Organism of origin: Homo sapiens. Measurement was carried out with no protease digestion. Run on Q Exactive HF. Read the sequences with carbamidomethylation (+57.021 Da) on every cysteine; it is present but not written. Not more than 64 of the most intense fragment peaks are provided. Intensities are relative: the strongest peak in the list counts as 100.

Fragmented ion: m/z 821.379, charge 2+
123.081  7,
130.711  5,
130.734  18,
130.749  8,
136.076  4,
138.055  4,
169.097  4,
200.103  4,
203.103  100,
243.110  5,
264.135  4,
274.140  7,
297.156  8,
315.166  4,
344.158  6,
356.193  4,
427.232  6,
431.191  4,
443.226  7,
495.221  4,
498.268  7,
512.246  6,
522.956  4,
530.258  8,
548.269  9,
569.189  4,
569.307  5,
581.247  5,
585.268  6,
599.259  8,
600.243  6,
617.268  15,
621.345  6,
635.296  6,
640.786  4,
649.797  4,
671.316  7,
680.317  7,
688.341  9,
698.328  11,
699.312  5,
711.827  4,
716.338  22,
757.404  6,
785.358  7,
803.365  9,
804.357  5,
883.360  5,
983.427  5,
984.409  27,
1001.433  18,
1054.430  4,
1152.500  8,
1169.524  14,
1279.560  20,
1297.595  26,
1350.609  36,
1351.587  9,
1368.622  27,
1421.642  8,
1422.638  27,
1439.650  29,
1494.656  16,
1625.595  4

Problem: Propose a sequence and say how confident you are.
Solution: QYIQDHDTPAQAAPS
Match confidence: confident, 98%

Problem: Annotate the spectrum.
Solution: {"203.103": "y2", "274.140": "y3", "785.358": "b6", "1001.433": "b8", "1169.524": "b10", "585.268": "b10++", "1297.595": "b11", "1368.622": "b12", "1439.650": "b13", "883.360": "b7-NH3", "983.427": "b8-H2O", "984.409": "b8-NH3", "1152.500": "b10-NH3", "1279.560": "b11-H2O", "640.786": "b11-NH3++", "1351.587": "b12-NH3", "1421.642": "b13-H2O", "1422.638": "b13-NH3", "711.827": "b13-NH3++", "264.135": "a2", "169.097": "int. PA", "200.103": "int. AQ", "297.156": "int. PAQ", "136.076": "Y immonium"}